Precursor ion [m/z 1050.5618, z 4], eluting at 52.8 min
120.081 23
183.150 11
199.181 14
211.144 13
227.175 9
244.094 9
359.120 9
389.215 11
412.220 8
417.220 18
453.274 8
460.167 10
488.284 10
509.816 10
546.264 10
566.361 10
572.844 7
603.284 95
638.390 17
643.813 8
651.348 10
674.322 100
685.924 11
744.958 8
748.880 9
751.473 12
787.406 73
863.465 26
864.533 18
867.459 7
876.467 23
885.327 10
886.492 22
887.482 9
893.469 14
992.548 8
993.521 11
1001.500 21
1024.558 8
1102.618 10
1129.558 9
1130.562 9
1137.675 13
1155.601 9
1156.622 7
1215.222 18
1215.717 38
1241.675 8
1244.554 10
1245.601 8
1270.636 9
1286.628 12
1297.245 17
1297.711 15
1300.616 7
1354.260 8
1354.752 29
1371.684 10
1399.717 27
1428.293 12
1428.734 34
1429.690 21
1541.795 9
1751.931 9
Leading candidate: LLPADKILPVAISGVIGYTHLTGVYDFTDQDVIAGENQR, 90%
Modifications: none
Molecular formula: C190H300N48O59
Error: +5.5 ppm
Intensity explained: 52%
Bonds covered: 13 of 38
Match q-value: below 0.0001
Protein: Outer membrane protein beta-barrel domain-containing protein (Celly_2292, F0RGC1)
Residues: 192-230
Organism: Cellulophaga lytica
Observed mass: 4198.218 Da
Annotated peaks: 120.081 = Imm-F, 183.150 = int LP-28, 199.181 = a2, 211.144 = int LP, 227.175 = b2, 244.094 = int DQ, 359.120 = int DQD, 412.220 = int PADK, 417.220 = y3, 460.167 = int TDQD, 546.264 = y4, 566.361 = b11^2+, 603.284 = y5, 638.390 = b6, 674.322 = y6, 685.924 = b14-18^2+, 751.473 = b7, 787.406 = y7, 1001.500 = y9, 1129.558 = y10, 1130.562 = y10 isotope, 1215.222 = b24^2+, 1215.717 = b24^2+ isotope, 1354.260 = b26^2+

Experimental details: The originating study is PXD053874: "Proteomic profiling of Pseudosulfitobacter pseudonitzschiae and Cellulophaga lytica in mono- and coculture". Species in the dataset: Cellulophaga lytica and Pseudosulfitobacter pseudonitzschiae. Experimental condition: material: cells from agar colonies; medium: RMAR agar (1.2% agar). The protease here was trypsin. Fragmentation by HCD; spectra measured on Orbitrap Exploris 480.